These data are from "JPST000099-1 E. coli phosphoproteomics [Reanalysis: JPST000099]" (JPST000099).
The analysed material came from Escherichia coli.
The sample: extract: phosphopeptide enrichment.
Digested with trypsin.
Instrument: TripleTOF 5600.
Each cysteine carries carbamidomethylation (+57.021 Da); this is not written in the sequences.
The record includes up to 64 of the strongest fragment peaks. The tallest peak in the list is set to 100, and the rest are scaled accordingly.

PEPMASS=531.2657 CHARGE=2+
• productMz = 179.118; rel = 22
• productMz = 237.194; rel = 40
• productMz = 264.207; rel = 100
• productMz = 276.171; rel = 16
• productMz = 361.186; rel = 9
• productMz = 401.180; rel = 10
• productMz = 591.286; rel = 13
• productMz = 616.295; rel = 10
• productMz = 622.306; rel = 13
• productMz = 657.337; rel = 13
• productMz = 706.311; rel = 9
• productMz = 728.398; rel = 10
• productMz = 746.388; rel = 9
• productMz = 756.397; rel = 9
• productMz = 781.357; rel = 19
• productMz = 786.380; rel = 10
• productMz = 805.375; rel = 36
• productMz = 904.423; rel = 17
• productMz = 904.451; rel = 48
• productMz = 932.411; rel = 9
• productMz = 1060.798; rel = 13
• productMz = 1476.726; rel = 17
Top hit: [Dimethyl]-EVVDWETR
Est. probability: 90%
Mods: dimethylation on the N-terminus
Elemental formula: C47H72N12O16
Calculated monoisotopic mass: 1060.5189 Da
Error: -2.0 ppm
Protein: UPF0337 protein YjbJ (yjbJ, P68207)
Neutral mass: 1060.517 Da
Fragment assignments: 904.451 y7 | 805.375 y6 | 276.171 y2 | 657.337 b5 | 591.286 y4 | 401.180 int(VDW) | 786.380 b6 | 706.311 y5